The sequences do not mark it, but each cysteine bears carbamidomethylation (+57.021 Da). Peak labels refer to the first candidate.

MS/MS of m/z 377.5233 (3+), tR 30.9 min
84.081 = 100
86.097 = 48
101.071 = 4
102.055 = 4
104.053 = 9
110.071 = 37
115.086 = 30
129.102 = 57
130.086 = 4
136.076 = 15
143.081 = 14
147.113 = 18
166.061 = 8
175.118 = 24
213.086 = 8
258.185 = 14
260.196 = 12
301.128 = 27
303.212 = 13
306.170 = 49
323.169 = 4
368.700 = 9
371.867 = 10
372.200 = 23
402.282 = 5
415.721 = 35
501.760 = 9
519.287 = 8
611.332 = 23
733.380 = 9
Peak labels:
175.12 y1 +R
519.29 y4 +SKE
733.38 y6 +DV
415.72 y7 2+ +P
323.17 y8 3+ +H
301.13 b2 +YH
84.08 immonium K-NH3
102.06 immonium E
110.07 immonium H
136.08 immonium Y
Proposed sequence: YHPDVSKER (prob. 0.95)
Elemental formula: C49H75N15O16
Mass error: -3.1 ppm
Matched intensity: 42%
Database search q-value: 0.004
Protein: Curved DNA-binding protein (cbpA, Q88DH7)
Residues: 32-40
Taxon: Pseudomonas putida
Order not shown by the fragments: D4-V5, S6-E8

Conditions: Sample species: Pseudomonas putida KT2440. Sample conditions: strain: PaW85 (KT2440 isogenic); material: whole cells; genotype: truA deletion; medium: M9 glucose + casamino acids; time: mid-log phase. Digestion enzyme: trypsin. What were the spectra measured on? LTQ Orbitrap XL.